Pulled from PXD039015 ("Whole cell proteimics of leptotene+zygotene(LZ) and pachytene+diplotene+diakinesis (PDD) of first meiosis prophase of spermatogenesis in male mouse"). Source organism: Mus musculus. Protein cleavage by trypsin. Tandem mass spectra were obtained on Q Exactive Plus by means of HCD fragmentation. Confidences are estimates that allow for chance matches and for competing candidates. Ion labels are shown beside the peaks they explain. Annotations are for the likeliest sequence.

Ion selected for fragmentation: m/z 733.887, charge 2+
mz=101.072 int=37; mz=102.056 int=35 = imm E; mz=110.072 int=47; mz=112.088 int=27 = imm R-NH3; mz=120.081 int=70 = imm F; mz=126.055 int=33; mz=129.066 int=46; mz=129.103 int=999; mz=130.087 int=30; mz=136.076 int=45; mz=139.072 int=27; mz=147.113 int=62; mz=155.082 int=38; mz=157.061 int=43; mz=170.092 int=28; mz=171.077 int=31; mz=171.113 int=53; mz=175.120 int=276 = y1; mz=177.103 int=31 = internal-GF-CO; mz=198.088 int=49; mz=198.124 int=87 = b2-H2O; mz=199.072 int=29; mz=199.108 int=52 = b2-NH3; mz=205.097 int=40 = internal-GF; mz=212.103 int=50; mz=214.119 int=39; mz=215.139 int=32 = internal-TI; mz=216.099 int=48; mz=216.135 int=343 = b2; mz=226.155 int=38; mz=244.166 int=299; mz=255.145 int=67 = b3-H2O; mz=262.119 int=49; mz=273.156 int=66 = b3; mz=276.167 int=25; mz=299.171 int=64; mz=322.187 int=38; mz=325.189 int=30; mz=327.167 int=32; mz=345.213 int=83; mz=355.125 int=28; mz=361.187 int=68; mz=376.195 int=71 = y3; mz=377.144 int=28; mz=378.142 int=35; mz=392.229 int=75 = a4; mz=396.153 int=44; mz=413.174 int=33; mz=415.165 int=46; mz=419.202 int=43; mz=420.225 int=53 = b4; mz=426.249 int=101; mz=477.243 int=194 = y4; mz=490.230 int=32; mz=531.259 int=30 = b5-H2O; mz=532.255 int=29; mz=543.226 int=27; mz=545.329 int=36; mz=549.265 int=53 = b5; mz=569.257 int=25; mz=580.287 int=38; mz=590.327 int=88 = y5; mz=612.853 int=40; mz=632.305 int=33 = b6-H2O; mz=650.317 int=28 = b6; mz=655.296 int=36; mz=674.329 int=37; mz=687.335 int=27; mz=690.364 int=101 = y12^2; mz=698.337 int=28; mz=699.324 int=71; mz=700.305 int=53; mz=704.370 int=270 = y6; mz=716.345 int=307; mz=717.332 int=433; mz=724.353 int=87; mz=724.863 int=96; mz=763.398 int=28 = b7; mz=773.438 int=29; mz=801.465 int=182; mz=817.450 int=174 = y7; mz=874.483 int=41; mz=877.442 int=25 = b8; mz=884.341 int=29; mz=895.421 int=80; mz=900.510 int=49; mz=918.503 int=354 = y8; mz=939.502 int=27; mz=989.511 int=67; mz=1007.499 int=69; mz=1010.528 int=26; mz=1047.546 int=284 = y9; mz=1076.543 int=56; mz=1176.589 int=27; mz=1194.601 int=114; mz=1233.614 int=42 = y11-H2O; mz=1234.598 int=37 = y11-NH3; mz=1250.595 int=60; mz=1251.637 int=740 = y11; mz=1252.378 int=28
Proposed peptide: SKGFETINITSNR
ID confidence: almost certain
Molecular formula: C62H103N19O22 | Explained intensity: 43% | Bonds covered: 11 of 12 | Organism: Mus musculus | Neutral mass: 1465.759 Da | Order not shown by the fragments: S11-N12